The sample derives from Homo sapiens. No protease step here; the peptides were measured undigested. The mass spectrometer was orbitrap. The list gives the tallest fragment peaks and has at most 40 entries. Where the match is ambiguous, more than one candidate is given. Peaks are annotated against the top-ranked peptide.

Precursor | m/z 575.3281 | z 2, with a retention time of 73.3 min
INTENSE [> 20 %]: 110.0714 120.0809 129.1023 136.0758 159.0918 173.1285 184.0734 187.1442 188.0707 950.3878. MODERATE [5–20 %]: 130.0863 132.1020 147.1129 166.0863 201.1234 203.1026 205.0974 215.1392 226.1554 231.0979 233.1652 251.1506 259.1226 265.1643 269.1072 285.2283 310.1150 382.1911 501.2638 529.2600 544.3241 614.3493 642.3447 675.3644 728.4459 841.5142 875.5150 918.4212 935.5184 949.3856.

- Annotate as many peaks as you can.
  y1 = 147.1129, y4 = 544.3241, y5 = 675.3644, y7 = 935.5184, b2 = 215.1392, y1-H2O = 129.1023, y1-NH3 = 130.0863, a2 = 187.1442, internal IMH = 382.1911, internal FIMH = 529.2600, imm(H) = 110.0714, imm(F) = 120.0809

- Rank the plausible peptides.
  TIFIMHIFK
Assignment confidence: firm
Other contenders: none

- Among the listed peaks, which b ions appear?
  b2.

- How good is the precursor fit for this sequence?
  From the calculated m/z, 575.3281, an error of 0.0 ppm follows.

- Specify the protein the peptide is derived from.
  Signal peptide peptidase (HM13, Q8TCT9), residues 305 to 313.

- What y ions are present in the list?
  y1, y4, y5 and y7.